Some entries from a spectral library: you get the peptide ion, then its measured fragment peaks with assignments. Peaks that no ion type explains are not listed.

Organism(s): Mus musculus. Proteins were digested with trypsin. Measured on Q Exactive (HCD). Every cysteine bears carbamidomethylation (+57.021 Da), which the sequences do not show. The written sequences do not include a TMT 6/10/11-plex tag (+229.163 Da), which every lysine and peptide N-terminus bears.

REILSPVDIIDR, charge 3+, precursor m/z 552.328
ion 1139.661: 0.072 = b8+
ion 914.493: 0.068 = y8+
ion 827.462: 0.164 = y7+
ion 811.493: 0.089 = b5-NH3+
ion 810.504: 0.079 = b5-H2O+
ion 741.481: 0.045 = b4+
ion 730.408: 0.115 = y6+
ion 724.455: 0.134 = b4-NH3+
ion 713.486: 0.047 = a4+
ion 631.340: 0.378 = y5+
ion 628.398: 0.078 = b3+
ion 626.877: 0.064 = b9++
ion 611.371: 0.268 = b3-NH3+
ion 570.334: 0.755 = b8++
ion 516.314: 0.473 = y4+
ion 515.314: 0.057 = b2+
ion 512.821: 0.057 = b7++
ion 498.287: 0.230 = b2-NH3+
ion 463.287: 0.096 = b6++
ion 454.282: 0.073 = b6-H2O++
ion 425.239: 0.062 = int PVDI
ion 414.760: 0.149 = b5++
ion 405.755: 0.139 = b5-H2O++
ion 403.230: 0.087 = y3+
ion 399.187: 0.047 = int SPVD
ion 397.244: 0.049 = int LSPV
ion 386.271: 0.054 = b1+
ion 386.203: 0.059 = y3-NH3+
ion 371.244: 0.096 = b4++
ion 314.702: 0.091 = b3++
ion 312.155: 0.239 = int PVD
ion 290.146: 0.046 = y2+
ion 273.119: 0.155 = y2-NH3+
ion 258.160: 0.340 = b2++
ion 230.170: 0.091 = tag ion
ion 229.118: 0.080 = int DI
ion 201.123: 0.108 = int LS
ion 197.128: 0.073 = int PV
ion 193.639: 0.133 = b1++
ion 175.119: 1.000 = y1+
ion 169.133: 0.208 = int PV-CO
ion 158.092: 0.146 = y1-NH3+
ion 112.087: 0.089 = R-NH3 immonium
Certainty: 99%

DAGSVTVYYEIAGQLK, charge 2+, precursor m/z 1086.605
ion 1313.730: 0.061 = y9+
ion 1150.674: 0.051 = y8+
ion 1022.536: 0.112 = b8+
ion 987.602: 0.062 = y7+
ion 859.473: 0.254 = b7+
ion 858.564: 0.084 = y6+
ion 841.463: 0.101 = b7-H2O+
ion 760.404: 0.278 = b6+
ion 745.477: 0.179 = y5+
ion 742.395: 0.201 = b6-H2O+
ion 674.440: 0.204 = y4+
ion 659.357: 0.183 = b5+
ion 641.346: 0.060 = b5-H2O+
ion 631.363: 0.116 = a5+
ion 617.420: 0.050 = y3+
ion 600.391: 0.045 = y3-NH3+
ion 560.289: 0.362 = b4+
ion 542.277: 0.110 = b4-H2O+
ion 532.295: 0.109 = a4+
ion 489.360: 0.221 = y2+
ion 473.255: 0.134 = b3+
ion 416.235: 0.156 = b2+
ion 388.240: 0.089 = a2+
ion 376.276: 0.571 = y1+
ion 345.198: 0.411 = b1+
ion 230.171: 1.000 = tag ion
ion 136.076: 0.219 = Y immonium
ion 102.056: 0.061 = E immonium
Certainty: 99%

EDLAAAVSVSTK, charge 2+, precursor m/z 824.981
ion 991.599: 0.059 = y8+
ion 899.500: 0.060 = b7+
ion 849.524: 0.032 = y6+
ion 800.436: 0.144 = b6+
ion 750.456: 0.079 = y5+
ion 729.398: 0.167 = b5+
ion 663.425: 0.084 = y4+
ion 658.360: 0.176 = b4+
ion 587.326: 0.148 = b3+
ion 564.357: 0.155 = y3+
ion 477.325: 0.151 = y2+
ion 474.241: 0.431 = b2+
ion 376.276: 0.387 = y1+
ion 359.213: 0.097 = b1+
ion 331.218: 0.080 = a1+
ion 230.171: 1.000 = tag ion
ion 102.056: 0.091 = E immonium
Certainty: 99%

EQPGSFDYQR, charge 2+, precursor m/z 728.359
ion 1080.474: 0.074 = y9-NH3+
ion 1079.492: 0.031 = y9-H2O+
ion 990.476: 0.342 = b7+
ion 969.444: 0.255 = y8+
ion 872.391: 0.040 = y7+
ion 710.370: 0.071 = b5-H2O+
ion 641.349: 0.081 = b4+
ion 581.268: 0.033 = y4+
ion 504.208: 0.147 = int PGSFD
ion 487.272: 0.692 = b2+
ion 466.242: 1.000 = y3+
ion 459.276: 0.246 = a2+
ion 449.216: 0.091 = y3-NH3+
ion 359.213: 0.792 = b1+
ion 331.218: 0.410 = a1+
ion 303.178: 0.072 = y2+
ion 292.130: 0.107 = int YQ
ion 286.152: 0.088 = y2-NH3+
ion 230.170: 0.984 = tag ion
ion 226.119: 0.043 = int QP
ion 175.119: 0.731 = y1+
ion 158.093: 0.118 = y1-NH3+
ion 157.108: 0.038 = y1-H2O+
ion 136.076: 0.456 = Y immonium
ion 120.081: 0.150 = F immonium
ion 112.087: 0.080 = R-NH3 immonium
ion 101.071: 0.031 = Q immonium
Certainty: 99%